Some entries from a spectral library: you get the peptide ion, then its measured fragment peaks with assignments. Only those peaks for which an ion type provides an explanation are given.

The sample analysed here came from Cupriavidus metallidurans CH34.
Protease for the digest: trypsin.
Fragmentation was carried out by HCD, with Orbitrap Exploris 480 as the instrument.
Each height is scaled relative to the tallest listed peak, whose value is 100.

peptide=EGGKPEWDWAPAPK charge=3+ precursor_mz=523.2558
- 159.091|93 "immonium W"
- 169.061|3 "b2-H2O+"
- 169.096|12 "internal AP"
- 186.124|18 "internal GK"
- 199.108|6 "internal PE-CO"
- 206.631|14 "y4++"
- 226.155|14 "y2-H2O+"
- 227.103|13 "internal PE"
- 244.165|100 "y2+"
- 274.118|5 "internal WD-CO"
- 302.114|6 "internal WD"
- 315.202|13 "y3+"
- 326.676|5 "y6-NH3++"
- 354.174|8 "b4-H2O+"
- 412.255|53 "y4+"
- 413.182|6 "internal PEW"
- 451.231|3 "b5-H2O+"
- 483.293|25 "y5+"
- 528.209|13 "internal PEWD"
- 580.272|21 "b6-H2O+"
- 669.370|11 "y6+"
- 766.350|5 "b7-H2O+"
- 784.399|10 "y7+"
- 881.375|24 "b8-H2O+"
- 1067.458|3 "b9-H2O+"
Reliability: 0.99